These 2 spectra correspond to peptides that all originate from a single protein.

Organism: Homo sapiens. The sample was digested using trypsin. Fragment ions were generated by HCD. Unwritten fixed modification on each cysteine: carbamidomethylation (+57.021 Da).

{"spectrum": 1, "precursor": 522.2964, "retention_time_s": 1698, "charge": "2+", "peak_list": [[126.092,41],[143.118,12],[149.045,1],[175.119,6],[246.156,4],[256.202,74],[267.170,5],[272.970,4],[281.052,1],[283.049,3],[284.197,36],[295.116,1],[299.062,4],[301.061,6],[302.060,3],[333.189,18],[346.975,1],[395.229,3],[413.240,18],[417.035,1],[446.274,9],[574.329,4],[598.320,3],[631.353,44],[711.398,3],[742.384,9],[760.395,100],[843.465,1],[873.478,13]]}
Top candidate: (ac)-KLEGQISAR
Confidence in the match: 0.95
Could also be: none found
Peak labels:
a1	143.118
y1	175.119
y2	246.156
a2	256.202
b2-NH3	267.170
b2	284.197
y3	333.189
b3-H2O	395.229
b3	413.240
y4	446.274
y5	574.329
b5	598.320
y6	631.353
b6	711.398
y7-H2O	742.384
y7	760.395
y8	873.478

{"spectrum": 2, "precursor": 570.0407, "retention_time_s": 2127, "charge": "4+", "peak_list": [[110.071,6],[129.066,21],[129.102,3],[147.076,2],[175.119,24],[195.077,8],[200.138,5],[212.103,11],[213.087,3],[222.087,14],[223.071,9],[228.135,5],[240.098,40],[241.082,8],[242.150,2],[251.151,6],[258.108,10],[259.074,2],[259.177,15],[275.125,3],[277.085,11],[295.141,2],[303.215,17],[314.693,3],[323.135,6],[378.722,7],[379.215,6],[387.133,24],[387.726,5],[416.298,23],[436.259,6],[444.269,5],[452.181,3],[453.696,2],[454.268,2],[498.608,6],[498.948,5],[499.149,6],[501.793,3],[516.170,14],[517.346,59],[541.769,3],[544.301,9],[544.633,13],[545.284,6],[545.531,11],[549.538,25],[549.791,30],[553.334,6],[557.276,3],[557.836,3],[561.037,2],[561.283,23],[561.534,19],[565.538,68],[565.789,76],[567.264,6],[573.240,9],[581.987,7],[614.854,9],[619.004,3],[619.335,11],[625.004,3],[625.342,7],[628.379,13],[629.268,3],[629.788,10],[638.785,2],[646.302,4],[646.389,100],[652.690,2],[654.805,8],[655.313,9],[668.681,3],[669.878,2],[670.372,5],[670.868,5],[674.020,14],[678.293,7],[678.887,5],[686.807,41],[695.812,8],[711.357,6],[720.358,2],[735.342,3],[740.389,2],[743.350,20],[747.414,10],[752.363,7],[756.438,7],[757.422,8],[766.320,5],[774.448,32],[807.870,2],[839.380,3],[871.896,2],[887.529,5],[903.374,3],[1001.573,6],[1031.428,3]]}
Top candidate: EQM(ox)ELHHQNLNLQETLKR
Confidence in the match: 0.99
Could also be: none found
Peak labels:
immonium H	110.071
y1	175.119
y3-NH3++	200.138
internal-NL	228.135
b2-H2O	240.098
b2-NH3	241.082
internal-LQ	242.150
internal-LH	251.151
b2	258.108
internal-M(ox)E-H2O	259.074
y4++	259.177
internal-HH	275.125
internal-M(ox)E	277.085
y2	303.215
y5-H2O++	314.693
y6-H2O++	378.722
y6-NH3++	379.215
b3-H2O	387.133
y6++	387.726
y3	416.298
y7++	444.269
y12+++	498.608
b4-H2O	516.170
y4	517.346
y13+++	544.301
y13+++ M+1	544.633
y9++	557.836
parent-H2O++++	565.538
parent-NH3++++	565.789
b9-H2O++	573.240
y14+++	581.987
y10++	614.854
y15+++	625.004
y5-H2O	628.379
b5-H2O	629.268
b10-H2O++	629.788
b10++	638.785
y5	646.389
y11-H2O++	669.878
y11-NH3++	670.372
y11-NH3++ M+1	670.868
y16+++	674.020
y11++	678.887
b11-H2O++	686.807
b11++	695.812
b12-H2O++	743.350
y12++	747.414
b12++	752.363
y6-H2O	756.438
y6-NH3	757.422
b6-H2O	766.320
y6	774.448
b13-NH3++	807.870
b14-H2O++	871.896
y7	887.529
b7-H2O	903.374
y8	1001.573
b8-H2O	1031.428

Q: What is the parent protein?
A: Oxidized low-density lipoprotein receptor 1 (OLR1, P78380).

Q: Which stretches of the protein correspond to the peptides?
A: KLEGQISAR (80-88), EQMELHHQNLNLQETLKR (119-136).

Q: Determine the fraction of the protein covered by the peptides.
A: 27 out of 273 residues (10%).